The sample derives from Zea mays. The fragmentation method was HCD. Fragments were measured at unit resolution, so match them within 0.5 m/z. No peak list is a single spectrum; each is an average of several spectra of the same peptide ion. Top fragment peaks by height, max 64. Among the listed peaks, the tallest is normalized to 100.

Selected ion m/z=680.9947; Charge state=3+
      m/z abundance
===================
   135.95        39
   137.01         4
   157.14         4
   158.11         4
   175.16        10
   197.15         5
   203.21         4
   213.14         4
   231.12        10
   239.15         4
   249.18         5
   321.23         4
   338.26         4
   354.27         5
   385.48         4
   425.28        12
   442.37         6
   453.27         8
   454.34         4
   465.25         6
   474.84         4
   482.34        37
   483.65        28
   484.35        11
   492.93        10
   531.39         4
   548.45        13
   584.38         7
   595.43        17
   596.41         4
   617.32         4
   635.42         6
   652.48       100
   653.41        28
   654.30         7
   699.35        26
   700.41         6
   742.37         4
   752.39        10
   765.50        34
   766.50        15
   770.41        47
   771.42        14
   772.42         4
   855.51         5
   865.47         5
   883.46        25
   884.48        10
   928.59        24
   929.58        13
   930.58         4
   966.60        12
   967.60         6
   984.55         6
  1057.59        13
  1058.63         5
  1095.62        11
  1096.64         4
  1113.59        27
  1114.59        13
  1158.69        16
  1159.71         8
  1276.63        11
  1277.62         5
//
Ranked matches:
1. HTDVMDAITEYLGIGSYR | very high, 99%
Modified residues: none
Molecular formula: C89H137N23O30S
Backbone bonds with an ion: 16 of 17
Order not shown by the fragments: H1-T2
Labelled peaks: y(6) (652.48); b(7) (770.41); Imm-Y (135.95); y(4) (482.34); y(7) (765.50); y(6) 13C (653.41); b(10) (1113.59); b(6) (699.35); b(8) (883.46); y(8) (928.59); y(5) (595.43); y(10) (1158.69); y(7) 13C (766.50); b(7) 13C (771.42); b(10)-H2O^2 (548.45); b(10) 13C (1114.59); y(9) (1057.59); y(8) 13C (929.58); y(3) (425.28); b(9)-H2O (966.60); b(11) (1276.63); b(10)-H2O (1095.62); b(7)-H2O (752.39); b(8) 13C (884.48); b(9)^2 (492.93); y(1) (175.16); y(10) 13C (1159.71); b(4) (453.27); b(5) (584.38); b(6) 13C (700.41); b(9) (984.55); y(6)-NH3 (635.42); y(4)-NH3 (465.25); b(9)-H2O 13C (967.60); b(8)^2 (442.37); y(9) 13C (1058.63); b(8)-H2O (865.47); b(3) (354.27); b(11) 13C (1277.62); a(8) (855.51); b(10)-H2O 13C (1096.64); y(2)-NH3 (321.23); y(2) (338.26); b(2) (239.15); y(5) 13C (596.41); a(7) (742.37); y(1)-NH3 (158.11); y(3)^2 (213.14); y(1)-H2O (157.14)